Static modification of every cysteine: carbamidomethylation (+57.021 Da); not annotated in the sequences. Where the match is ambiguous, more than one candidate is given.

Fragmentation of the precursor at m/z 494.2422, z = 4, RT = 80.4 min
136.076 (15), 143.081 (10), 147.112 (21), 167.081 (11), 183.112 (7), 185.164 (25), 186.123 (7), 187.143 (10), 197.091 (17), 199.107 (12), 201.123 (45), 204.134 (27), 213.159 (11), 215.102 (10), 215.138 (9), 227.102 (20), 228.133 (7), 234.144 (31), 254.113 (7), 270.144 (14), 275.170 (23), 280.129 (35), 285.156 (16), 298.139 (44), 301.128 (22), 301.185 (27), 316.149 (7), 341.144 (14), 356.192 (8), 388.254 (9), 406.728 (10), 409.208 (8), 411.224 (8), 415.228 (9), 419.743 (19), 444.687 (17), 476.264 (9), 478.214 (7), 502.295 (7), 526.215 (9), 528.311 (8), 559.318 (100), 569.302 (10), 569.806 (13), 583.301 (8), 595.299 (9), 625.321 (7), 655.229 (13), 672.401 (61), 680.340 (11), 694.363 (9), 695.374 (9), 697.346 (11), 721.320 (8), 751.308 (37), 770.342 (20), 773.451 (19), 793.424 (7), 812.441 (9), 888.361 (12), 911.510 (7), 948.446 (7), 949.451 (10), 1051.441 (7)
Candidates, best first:
  DLKPENLLYHSADEDSK (confidence 99%)
Molecular formula: C85H132N22O32; Calculated mass: 1972.9378 Da; Bonds covered: 8 of 16; Protein: CAMK1 (MEDL_66573, A0A8S3VBA8); Neutral mass: 1972.940 Da; Order not fixed by the main ion series: D1-E5, S11-D13, E14-D15
Marked peaks:
136.076 15 immonium Y
143.081 10 n/a
147.112 21 y1
167.081 11 n/a
183.112 7 n/a
185.164 25 n/a
186.123 7 n/a
187.143 10 n/a
197.091 17 n/a
199.107 12 n/a
201.123 45 a2
204.134 27 n/a
213.159 11 n/a
215.102 10 n/a
215.138 9 n/a
227.102 20 n/a
228.133 7 n/a
234.144 31 y2
254.113 7 n/a
270.144 14 n/a
275.170 23 n/a
280.129 35 n/a
285.156 16 n/a
298.139 44 n/a
301.128 22 n/a
301.185 27 n/a
316.149 7 n/a
341.144 14 int. PEN
356.192 8 n/a
388.254 9 n/a
406.728 10 n/a
409.208 8 n/a
411.224 8 n/a
415.228 9 n/a
419.743 19 n/a
444.687 17 y8++
476.264 9 n/a
478.214 7 y4
502.295 7 n/a
526.215 9 y9++
528.311 8 n/a
559.318 100 n/a
569.302 10 n/a
569.806 13 n/a
583.301 8 b5
595.299 9 n/a
625.321 7 n/a
655.229 13 n/a
672.401 61 n/a
680.340 11 n/a
694.363 9 n/a
695.374 9 n/a
697.346 11 b6
721.320 8 n/a
751.308 37 y7
770.342 20 n/a
773.451 19 n/a
793.424 7 n/a
812.441 9 n/a
888.361 12 y8
911.510 7 n/a
948.446 7 n/a
949.451 10 n/a
1051.441 7 y9
Probable second peptide in the scan: VLEPEVFHLNPGK [z=3] - y2 204.134, b2 213.159, y3 301.185, y4 415.228, y5 528.311, y7 812.441, y8 911.510

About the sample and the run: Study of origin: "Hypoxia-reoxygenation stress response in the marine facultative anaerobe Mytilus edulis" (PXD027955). The sample analysed here came from Mytilus edulis. Sample details: material: digestive gland mitochondria; extract: phosphoprotein enrichment; treatment: normoxic control. Protein digestion was performed with trypsin. The instrument was Q Exactive.